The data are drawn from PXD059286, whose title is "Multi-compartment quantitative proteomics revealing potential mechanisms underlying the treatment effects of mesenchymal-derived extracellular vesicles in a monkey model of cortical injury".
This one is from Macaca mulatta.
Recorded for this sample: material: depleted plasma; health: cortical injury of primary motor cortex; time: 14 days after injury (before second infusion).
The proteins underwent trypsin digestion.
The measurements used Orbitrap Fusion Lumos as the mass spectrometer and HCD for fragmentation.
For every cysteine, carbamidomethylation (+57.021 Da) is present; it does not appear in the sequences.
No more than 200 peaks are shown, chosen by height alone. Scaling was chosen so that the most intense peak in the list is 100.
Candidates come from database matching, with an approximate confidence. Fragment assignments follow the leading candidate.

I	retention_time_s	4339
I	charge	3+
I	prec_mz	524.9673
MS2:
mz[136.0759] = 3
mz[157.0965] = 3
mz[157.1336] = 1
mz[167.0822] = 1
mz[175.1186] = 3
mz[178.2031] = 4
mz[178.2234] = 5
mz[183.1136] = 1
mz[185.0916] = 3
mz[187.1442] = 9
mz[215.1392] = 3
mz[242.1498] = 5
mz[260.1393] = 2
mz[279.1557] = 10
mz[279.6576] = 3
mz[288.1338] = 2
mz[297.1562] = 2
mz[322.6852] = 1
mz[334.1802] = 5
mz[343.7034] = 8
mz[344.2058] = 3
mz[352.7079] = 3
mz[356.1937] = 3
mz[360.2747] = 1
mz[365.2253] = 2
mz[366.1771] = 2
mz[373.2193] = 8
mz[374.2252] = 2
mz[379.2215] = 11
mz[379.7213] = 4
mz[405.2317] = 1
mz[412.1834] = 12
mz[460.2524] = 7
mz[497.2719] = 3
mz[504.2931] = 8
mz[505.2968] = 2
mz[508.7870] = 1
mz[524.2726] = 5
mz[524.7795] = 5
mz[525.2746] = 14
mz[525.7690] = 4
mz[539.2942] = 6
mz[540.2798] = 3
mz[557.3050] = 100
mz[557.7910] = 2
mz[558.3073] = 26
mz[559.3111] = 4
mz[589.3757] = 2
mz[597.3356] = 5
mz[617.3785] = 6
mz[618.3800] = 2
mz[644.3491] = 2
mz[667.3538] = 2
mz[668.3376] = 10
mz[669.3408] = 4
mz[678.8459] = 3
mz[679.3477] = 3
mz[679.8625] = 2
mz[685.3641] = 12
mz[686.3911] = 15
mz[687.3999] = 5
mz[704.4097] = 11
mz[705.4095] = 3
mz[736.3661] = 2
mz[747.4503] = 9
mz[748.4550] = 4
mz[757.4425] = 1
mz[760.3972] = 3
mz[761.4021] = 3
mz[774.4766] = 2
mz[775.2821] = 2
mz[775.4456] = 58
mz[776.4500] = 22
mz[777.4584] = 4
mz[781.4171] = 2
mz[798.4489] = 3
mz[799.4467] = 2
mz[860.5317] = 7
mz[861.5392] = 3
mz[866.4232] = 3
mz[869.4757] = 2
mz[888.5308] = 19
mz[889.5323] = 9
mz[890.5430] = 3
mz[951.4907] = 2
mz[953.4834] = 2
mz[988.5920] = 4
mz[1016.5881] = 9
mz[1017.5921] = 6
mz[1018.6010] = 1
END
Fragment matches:
  175.1186 y1
  373.2193 y3
  460.2524 y4
  557.3050 y5
  279.1557 y5^2
  685.3641 y6
  798.4489 y7
  504.2931 b4
  617.3785 b5
  704.4097 b6
  352.7079 b6^2
  775.4456 b7
  888.5308 b8
  1016.5881 b9
  356.1937 y3-NH3
  539.2942 y5-H2O
  540.2798 y5-NH3
  667.3538 y6-H2O
  668.3376 y6-NH3
  334.1802 y6-H2O^2
  781.4171 y7-NH3
  343.7034 b6-H2O^2
  757.4425 b7-H2O
  379.2215 b7-H2O^2
  747.4503 a7
  860.5317 a8
  988.5920 a9
  157.0965 internal PS-CO
  167.0822 internal PS-H2O
  185.0916 internal PS
  242.1498 internal LQ
  279.6576 y5^2+i
  344.2058 b6-H2O^2+i
  374.2252 y3+i
  379.7213 b7-H2O^2+i
  505.2968 b4+i
  558.3073 y5+i
  559.3111 y5+2i
  618.3800 b5+i
  669.3408 y6-NH3+i
  705.4095 b6+i
  748.4550 a7+i
  776.4500 b7+i
  777.4584 b7+2i
  799.4467 y7+i
  861.5392 a8+i
  889.5323 b8+i
  890.5430 b8+2i
  1017.5921 b9+i
  1018.6010 b9+2i
Potential peptides: {"RTFVLSALQPSPTR": "99%"}
Molecular formula: C70H117N21O20; Mass error: +1.1 ppm; Explained intensity: 76%; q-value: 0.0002; Stretches of unproven order: R1-V4, P12-T13